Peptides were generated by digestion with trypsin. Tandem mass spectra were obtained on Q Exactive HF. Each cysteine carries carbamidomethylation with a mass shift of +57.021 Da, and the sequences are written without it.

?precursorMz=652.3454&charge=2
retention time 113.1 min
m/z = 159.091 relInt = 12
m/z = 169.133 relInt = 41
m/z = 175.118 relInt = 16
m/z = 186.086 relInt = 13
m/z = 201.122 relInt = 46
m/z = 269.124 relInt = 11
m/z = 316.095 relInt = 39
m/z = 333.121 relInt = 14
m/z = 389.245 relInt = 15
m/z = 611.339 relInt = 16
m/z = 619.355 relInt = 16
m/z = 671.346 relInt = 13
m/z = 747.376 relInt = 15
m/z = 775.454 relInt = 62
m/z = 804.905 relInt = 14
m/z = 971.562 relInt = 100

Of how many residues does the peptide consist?
It contains 12 residues.

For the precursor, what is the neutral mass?
1302.676 Da [(m/z − 1.00728) × 2].

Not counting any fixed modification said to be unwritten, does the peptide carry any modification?
Yes, the following: oxidation on M3.

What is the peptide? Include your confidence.
1. QGM(ox)PVGVMVTLR (99%)

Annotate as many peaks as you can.
y9+ at 971.56, int. VT at 201.12, b3-NH3+ at 316.10, y5+ at 619.36, y1+ at 175.12, y3+ at 389.25, b3+ at 333.12, b2+ at 186.09, b3-CH4SO+ at 269.12

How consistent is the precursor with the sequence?
Calculated m/z: 652.3467; error: -2.0 ppm.